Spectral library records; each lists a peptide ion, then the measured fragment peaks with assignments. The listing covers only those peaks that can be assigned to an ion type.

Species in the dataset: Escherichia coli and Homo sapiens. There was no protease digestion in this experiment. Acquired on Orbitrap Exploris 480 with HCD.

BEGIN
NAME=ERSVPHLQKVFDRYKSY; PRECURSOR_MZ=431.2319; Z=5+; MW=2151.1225
110.071	34 Imm-H
120.081	24 Imm-F
136.076	100 Imm-Y
182.081	28 y1+
197.129	10 internal VP
235.119	25 internal PH
269.113	20 y2+
286.151	10 b2+
345.187	10 a3+
353.683	33 b6++
355.174	13 b3-H2O+
373.183	32 b3+
392.228	10 b10+++
410.228	13 b7++
427.630	10 parent-H2O^5
427.828	19 parent-NH3^5
444.258	20 a4+
472.253	59 b4+
474.259	20 b8++
476.262	9 internal PHLQ
489.742	73 y7++
528.616	26 y12+++
529.291	14 b9-H2O++
538.299	20 b9++
539.276	25 y8++
560.968	36 y13+++
569.306	9 b5+
587.836	21 b10++
603.326	15 y9++
706.365	15 b6+
710.362	20 b12-NH3++
723.888	10 y11++
724.395	11 y11++ isotope
978.463	14 y7+
END
ID confidence: firm

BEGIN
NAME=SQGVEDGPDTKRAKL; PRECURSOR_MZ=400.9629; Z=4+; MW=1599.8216
129.102	100 internal GV-CO
157.097	19 internal GV
199.071	10 b2-NH3+
213.087	11 internal PD
216.098	41 b2+
227.067	7 internal ED-H2O
245.077	6 internal ED
270.109	6 internal DGP
273.119	27 b3+
310.190	24 y8+++
329.197	16 y9+++
344.193	17 a4+
355.163	7 b4-NH3+
358.743	16 y6++
372.189	20 b4+
416.256	23 y7++
456.274	6 y8-NH3++
464.784	47 y8++
487.336	6 y4+
493.293	76 y9++
501.232	6 b5+
541.797	16 y10-H2O++
550.806	49 y10++
606.322	61 y11-H2O++
615.326	42 y11++
615.433	6 y5+
716.479	20 y6+
831.503	14 y7+
END
ID confidence: firm

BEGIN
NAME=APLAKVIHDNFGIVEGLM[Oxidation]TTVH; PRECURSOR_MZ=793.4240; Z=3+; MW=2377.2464
110.072	84 Imm-H
120.081	61 Imm-F
141.103	58 a2+
143.118	20 internal GI-CO
156.077	99 y1+
169.098	62 b2+
171.113	21 internal GI
173.129	20 internal TV-CO
183.150	36 internal PL-CO
200.140	17 internal AK
201.124	27 internal TV
211.145	21 internal PL
255.146	23 y2+
282.182	39 b3+
353.220	27 b4+
457.241	20 y4+
473.284	23 b9++
530.305	33 b10++
580.387	14 b6+
603.837	20 b11++
623.830	16 b12-NH3++
632.348	100 b12++
688.891	42 b13++
710.387	19 y7-CH4SO+
738.425	18 b14++
774.384	53 y7+
831.454	15 b16++
839.430	22 y8-CH4SO+
903.429	53 y8+
938.501	23 y9-CH4SO+
1002.494	53 y9+
1172.604	19 y11+
END
ID confidence: firm